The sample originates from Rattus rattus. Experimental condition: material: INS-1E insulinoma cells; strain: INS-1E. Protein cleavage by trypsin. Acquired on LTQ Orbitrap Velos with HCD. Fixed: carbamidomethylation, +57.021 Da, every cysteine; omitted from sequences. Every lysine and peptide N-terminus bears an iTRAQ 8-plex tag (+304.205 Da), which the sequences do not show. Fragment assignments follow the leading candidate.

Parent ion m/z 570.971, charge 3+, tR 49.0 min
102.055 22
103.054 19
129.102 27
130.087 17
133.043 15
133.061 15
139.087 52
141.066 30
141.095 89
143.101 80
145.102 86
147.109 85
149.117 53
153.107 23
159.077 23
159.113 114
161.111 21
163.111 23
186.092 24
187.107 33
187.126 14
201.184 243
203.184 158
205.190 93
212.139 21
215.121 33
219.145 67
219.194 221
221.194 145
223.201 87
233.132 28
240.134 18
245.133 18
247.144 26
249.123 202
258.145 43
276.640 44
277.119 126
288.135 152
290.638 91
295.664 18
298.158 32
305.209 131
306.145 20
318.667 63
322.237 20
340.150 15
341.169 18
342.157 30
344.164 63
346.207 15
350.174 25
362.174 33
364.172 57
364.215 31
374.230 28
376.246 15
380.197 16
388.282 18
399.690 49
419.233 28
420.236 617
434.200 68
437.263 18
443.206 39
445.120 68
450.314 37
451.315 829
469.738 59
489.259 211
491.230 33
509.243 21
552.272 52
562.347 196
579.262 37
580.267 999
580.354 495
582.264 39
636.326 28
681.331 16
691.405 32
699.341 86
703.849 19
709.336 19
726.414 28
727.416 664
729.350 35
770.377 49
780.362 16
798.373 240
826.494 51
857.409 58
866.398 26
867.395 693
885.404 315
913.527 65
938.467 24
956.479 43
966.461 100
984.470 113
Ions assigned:
  580.267 b2
  451.315 y1
  867.395 b5-H2O
  727.416 y3
  420.236 b1
  580.354 y2
  885.404 b5
  798.373 b4
  249.123 int(FE-CO)
  562.347 y2-H2O
  288.135 int(FAS-H2O)
  305.209 cleaved tag
  277.119 int(FE)
  159.113 int(SV-CO)
  984.470 b6
  966.461 b6-H2O
  699.341 a3
  219.145 int(VF-CO)
  913.527 y5
  857.409 a5
  552.272 a2
  826.494 y4
  770.377 a4
  258.145 int(ASV)
  956.479 a6
  187.107 int(SV)
  364.215 y3++
  141.066 int(AS-H2O)
  247.144 int(VF)
  159.077 int(AS)
  102.055 E immonium
  306.145 int(FAS)
  240.134 int(ASV-H2O)
  780.362 b4-H2O
  133.043 C(cam) immonium
Ranked matches:
- N[Deamidated]CFASVFEK - 99%
Intensity explained: 68%
Backbone bonds with an ion: 7 of 8